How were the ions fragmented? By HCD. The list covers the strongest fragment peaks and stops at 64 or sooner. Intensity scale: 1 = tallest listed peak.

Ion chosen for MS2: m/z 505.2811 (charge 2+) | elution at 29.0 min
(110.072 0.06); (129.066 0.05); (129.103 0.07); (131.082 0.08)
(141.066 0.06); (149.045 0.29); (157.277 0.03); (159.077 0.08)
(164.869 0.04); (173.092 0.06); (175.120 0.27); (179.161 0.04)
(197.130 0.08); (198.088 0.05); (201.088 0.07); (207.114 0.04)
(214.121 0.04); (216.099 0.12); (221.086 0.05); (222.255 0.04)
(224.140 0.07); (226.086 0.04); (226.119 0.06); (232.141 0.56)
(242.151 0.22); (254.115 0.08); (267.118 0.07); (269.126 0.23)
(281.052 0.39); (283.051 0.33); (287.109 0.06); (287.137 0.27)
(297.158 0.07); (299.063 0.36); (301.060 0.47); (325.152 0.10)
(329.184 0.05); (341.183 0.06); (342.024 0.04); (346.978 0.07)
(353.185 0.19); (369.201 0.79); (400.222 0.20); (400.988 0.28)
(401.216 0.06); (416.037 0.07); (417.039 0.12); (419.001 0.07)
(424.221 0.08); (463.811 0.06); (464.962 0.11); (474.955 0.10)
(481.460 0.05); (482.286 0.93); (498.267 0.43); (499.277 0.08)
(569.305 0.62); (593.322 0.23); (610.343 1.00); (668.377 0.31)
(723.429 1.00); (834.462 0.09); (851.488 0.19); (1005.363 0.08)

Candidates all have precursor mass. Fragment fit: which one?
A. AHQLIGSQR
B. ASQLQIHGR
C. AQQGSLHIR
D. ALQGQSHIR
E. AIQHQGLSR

B fits best. How many b and y ions does each candidate match? 1 for A, 10 for B, 1 for C, 2 for D and 1 for E.

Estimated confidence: confident, 99%
Fragment assignments: 110.072 (imm. H), 131.082 (a2), 141.066 (b2-18), 159.077 (b2), 175.120 (y1), 198.088 (int(SQ-18)), 216.099 (int(SQ)), 232.141 (y2), 242.151 (int(QL)), 269.126 (b3-18), 287.137 (b3), 329.184 (int(SQL)), 369.201 (y3), 400.222 (b4), 482.286 (y4), 593.322 (y5-17), 610.343 (y5), 723.429 (y6), 834.462 (y7-17), 851.488 (y7)